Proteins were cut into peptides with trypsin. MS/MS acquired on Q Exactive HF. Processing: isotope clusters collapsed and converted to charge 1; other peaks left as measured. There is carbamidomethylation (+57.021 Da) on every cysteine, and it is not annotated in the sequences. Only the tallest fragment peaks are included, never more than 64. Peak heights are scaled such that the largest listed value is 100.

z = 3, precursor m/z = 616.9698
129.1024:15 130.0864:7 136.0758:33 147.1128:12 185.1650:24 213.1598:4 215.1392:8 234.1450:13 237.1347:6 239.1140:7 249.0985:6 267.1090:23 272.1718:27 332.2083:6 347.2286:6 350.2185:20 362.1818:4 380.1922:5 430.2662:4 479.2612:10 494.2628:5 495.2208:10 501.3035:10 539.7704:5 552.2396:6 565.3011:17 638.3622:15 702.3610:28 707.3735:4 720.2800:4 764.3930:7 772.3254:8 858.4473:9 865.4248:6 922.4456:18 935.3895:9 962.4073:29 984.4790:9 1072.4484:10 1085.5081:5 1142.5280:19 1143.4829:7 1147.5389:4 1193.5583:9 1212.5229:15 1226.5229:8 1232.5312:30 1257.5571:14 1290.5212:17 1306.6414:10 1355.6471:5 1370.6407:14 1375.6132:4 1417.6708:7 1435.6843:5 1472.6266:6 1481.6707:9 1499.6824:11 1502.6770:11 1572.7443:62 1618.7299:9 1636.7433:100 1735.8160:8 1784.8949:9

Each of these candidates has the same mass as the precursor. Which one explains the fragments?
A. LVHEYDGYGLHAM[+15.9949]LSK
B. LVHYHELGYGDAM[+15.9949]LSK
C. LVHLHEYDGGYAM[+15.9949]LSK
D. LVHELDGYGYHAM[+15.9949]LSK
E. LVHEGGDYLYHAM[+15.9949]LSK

LVHELDGYGYHAM[+15.9949]LSK, option D. Matched b and y ions per candidate: 16 for A, 12 for B, 12 for C, 24 for D and 18 for E.

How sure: high
Marked peaks:
147.1128 y1
234.1450 y2
347.2286 y3
494.2628 y4
565.3011 y5
702.3610 y6
865.4248 y7
922.4456 y8
1085.5081 y9
1142.5280 y10
1257.5571 y11
1370.6407 y12
1499.6824 y13
1636.7433 y14
1735.8160 y15
213.1598 b2
350.2185 b3
479.2612 b4
707.3735 b6
764.3930 b7
984.4790 b9
1147.5389 b10
1355.6471 b12
1502.6770 b13
129.1024 y1-H2O
130.0864 y1-NH3
430.2662 y4-CH4SO
501.3035 y5-CH4SO
638.3622 y6-CH4SO
858.4473 y8-CH4SO
1193.5583 y11-CH4SO
1306.6414 y12-CH4SO
1435.6843 y13-CH4SO
1481.6707 y13-H2O
1572.7443 y14-CH4SO
1618.7299 y14-H2O
332.2083 b3-H2O
185.1650 a2
237.1347 internal VH
239.1140 internal HE-CO
249.0985 internal HE-H2O
267.1090 internal HE
362.1818 internal HEL-H2O
380.1922 internal HEL
495.2208 internal HELD
136.0758 imm Y